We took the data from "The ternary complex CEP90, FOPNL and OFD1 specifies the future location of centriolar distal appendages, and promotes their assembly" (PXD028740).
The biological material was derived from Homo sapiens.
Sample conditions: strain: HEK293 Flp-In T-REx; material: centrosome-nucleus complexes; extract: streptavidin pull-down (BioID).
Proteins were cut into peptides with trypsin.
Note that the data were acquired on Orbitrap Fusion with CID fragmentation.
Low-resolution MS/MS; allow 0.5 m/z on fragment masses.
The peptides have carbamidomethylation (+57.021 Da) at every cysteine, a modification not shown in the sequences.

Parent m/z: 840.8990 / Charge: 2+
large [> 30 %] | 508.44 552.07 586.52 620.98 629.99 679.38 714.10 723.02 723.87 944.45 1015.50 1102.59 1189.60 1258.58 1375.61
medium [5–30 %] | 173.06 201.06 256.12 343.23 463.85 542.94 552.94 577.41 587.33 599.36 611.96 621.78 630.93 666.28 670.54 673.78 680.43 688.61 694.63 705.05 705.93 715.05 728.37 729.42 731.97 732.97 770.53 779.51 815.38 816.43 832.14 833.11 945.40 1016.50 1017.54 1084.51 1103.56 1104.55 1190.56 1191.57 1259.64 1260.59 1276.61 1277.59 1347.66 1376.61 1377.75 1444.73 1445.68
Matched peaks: y7 at 666.28, b2 at 256.12, b5 at 599.36, b6 at 728.37, b7 at 815.38, b8 at 944.45, b9 at 1015.50, b9^2+ at 508.44, b10 at 1102.59, b10^2+ at 552.07, b11 at 1189.60, b12 at 1276.61, b13 at 1375.61, b14^2+ at 731.97, y2-H2O at 201.06, b10-H2O at 1084.51, b12-H2O at 1258.58, b14-H2O at 1444.73, a3 at 343.23, a13 at 1347.66, precursor-H2O^2+ at 832.14, b6 13C at 729.42, b8 13C at 945.40, b9 13C at 1016.50, b10 13C at 1103.56, b11 13C at 1190.56, b12-H2O 13C at 1259.64, b12 13C at 1277.59, b13 13C at 1376.61
Interpretation: RVDVEESEASSSVSIS - very strong, 99%
Elemental formula: C67H113N19O31; Calculated monoisotopic mass: 1679.7850 Da; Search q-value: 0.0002; Species: Homo sapiens; Precursor neutral mass: 1679.783 Da; Termini: one end was not made by the enzyme; Residues the ladder does not order: R1-V2, D3-E5, I15-S16